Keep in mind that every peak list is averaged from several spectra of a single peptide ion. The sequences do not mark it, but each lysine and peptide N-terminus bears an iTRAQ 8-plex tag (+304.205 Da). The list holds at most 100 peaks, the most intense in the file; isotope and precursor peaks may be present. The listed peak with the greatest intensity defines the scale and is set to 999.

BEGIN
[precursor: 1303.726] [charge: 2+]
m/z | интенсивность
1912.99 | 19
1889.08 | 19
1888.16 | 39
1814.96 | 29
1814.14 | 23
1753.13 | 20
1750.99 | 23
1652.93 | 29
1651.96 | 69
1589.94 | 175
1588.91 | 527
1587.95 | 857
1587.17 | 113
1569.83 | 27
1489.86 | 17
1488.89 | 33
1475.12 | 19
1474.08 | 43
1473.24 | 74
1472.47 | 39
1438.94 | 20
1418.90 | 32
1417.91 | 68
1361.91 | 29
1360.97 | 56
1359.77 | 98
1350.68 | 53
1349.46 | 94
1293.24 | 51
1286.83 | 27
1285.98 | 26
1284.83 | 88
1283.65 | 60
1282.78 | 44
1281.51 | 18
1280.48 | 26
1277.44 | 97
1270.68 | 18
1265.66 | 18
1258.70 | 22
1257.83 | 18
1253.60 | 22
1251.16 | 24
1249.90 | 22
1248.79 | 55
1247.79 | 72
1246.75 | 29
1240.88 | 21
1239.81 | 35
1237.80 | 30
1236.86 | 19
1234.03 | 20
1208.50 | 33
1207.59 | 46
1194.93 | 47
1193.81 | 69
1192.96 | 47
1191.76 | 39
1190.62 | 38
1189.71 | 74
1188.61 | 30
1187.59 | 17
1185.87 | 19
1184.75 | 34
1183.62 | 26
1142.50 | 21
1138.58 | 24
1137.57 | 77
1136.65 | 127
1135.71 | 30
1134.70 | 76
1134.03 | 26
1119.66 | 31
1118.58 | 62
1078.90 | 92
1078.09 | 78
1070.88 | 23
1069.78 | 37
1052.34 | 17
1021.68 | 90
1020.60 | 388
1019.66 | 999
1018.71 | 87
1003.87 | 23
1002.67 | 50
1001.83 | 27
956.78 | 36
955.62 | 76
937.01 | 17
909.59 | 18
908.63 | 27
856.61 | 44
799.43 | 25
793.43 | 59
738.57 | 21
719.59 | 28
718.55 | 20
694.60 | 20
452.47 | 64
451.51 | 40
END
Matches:
1. FPGLHVYAGIIDPEVNEK (confidence 99%)
Mods: only the fixed ones
Bonds covered: 13 of 17
Source protein: Uracil phosphoribosyltransferase, chloroplastic (UPP, Q9M336)
Position in protein: 256-273
Residues the ladder does not order: P2-L4, P13-E14, N16-E17
Fragment annotation:
451.51 → y1
452.47 → b1
694.60 → y3
719.59 → b4
793.43 → y4
856.61 → b5
955.62 → b6
956.78 → b6 iso1
1002.67 → y6-17
1003.87 → y6-17 iso1
1019.66 → y6
1020.60 → y6 iso1
1078.90 → b17^2
1118.58 → b7
1119.66 → b7 iso1
1134.70 → y7
1135.71 → y7 iso1
1189.71 → b8
1190.62 → b8 iso1
1246.75 → b9
1247.79 → y8
1248.79 → y8 iso1
1359.77 → b10
1417.91 → y10
1418.90 → y10 iso1
1488.89 → y11
1489.86 → y11 iso1
1587.95 → b12
1588.91 → b12 iso1
1651.96 → y12
1652.93 → y12 iso1
1750.99 → y13
1814.14 → b14
1814.96 → b14 iso1
1888.16 → y14
1889.08 → y14 iso1

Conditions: Organism: Arabidopsis thaliana. Fragmentation used: CID. Expect fragment mass errors of up to 0.5 m/z.